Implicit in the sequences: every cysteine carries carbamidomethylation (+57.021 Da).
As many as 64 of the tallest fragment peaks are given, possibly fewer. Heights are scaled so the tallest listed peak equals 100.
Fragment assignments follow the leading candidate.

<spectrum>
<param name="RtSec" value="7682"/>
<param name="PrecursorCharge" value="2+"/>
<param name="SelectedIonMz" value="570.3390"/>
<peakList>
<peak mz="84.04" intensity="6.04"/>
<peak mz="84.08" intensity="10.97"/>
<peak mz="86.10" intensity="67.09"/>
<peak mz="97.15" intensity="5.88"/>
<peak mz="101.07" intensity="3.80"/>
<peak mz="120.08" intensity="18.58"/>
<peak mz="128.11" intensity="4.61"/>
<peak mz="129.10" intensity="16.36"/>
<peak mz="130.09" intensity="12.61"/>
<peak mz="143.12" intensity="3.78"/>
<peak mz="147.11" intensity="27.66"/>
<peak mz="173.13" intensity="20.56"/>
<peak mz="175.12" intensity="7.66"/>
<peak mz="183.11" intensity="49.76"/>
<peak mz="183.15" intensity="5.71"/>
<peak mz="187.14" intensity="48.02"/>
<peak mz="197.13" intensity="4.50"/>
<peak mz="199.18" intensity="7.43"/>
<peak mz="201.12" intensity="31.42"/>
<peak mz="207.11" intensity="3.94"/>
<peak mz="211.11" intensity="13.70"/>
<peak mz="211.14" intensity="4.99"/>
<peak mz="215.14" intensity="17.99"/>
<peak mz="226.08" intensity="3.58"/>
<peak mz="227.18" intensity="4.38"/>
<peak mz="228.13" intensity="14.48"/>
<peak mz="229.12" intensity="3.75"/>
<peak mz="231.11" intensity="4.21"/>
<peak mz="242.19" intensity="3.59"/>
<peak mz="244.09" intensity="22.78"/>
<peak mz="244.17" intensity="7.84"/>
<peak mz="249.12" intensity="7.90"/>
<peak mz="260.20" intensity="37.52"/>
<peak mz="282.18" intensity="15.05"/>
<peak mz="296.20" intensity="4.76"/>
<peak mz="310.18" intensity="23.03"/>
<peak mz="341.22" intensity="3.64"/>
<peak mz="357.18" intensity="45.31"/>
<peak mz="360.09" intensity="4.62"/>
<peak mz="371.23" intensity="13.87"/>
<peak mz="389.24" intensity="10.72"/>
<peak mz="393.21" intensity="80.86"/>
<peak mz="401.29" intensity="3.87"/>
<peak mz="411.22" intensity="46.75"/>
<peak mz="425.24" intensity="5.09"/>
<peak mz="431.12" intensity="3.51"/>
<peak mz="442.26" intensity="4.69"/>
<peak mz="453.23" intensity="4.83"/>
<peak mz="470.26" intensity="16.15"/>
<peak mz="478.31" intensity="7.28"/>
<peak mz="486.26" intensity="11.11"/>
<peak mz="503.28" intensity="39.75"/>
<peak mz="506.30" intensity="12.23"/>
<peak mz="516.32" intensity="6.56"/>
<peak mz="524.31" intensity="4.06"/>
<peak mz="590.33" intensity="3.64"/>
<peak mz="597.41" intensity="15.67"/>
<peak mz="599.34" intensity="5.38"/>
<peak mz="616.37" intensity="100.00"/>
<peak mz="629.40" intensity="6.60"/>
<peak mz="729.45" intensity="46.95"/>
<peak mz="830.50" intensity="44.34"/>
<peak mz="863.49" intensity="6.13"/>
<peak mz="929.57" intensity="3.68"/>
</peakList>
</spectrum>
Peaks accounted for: y1 +K 147.11, y2 +L 260.20, y3 +E 389.24, y4 +N 503.28, y5 +L 616.37, y6 +L 729.45, y7 +T 830.50, y8 +V 929.57, b2 +[-17.0265]-QV 211.11, b3 +V 310.18, b4 +T 411.22, b5 +L 524.31, y1-H2O 129.10, y1-NH3 130.09, y2-H2O 242.19, y3-H2O 371.23, y4-NH3 486.26, y5-NH3 599.34, b4-H2O 393.21, b5-H2O 506.30, a1 84.04, a2 183.11, a3 282.18, internal VT-CO 173.13, internal TL-CO 187.14, internal TL-H2O 197.13, internal LL-CO 199.18, internal VT 201.12, internal TL 215.14, internal NE-H2O 226.08, internal LL 227.18, internal LN 228.13, internal NE 244.09, internal LLN 341.22, internal LNE 357.18, internal TLLN 442.26, internal LLNE 470.26, imm. K-NH3 84.08, imm. L/I 86.10, imm. Q 101.07
Best hit: [-17.0265]-QVVTLLNELK
Assignment confidence: 99%
PTMs: cyclisation to pyroglutamate on the N-terminus
Elemental formula: C52H90N12O16
Calculated mass: 1138.6598 Da
Precursor error: +3.2 ppm
Share of listed intensity explained: 86%
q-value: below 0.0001
Precursor neutral mass: 1138.663 Da
Order not fixed by the main ion series: Q1-V2

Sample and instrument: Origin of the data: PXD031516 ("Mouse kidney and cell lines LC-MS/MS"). Sample species: Mus musculus. Protein cleavage by trypsin. Fragmentation used: HCD.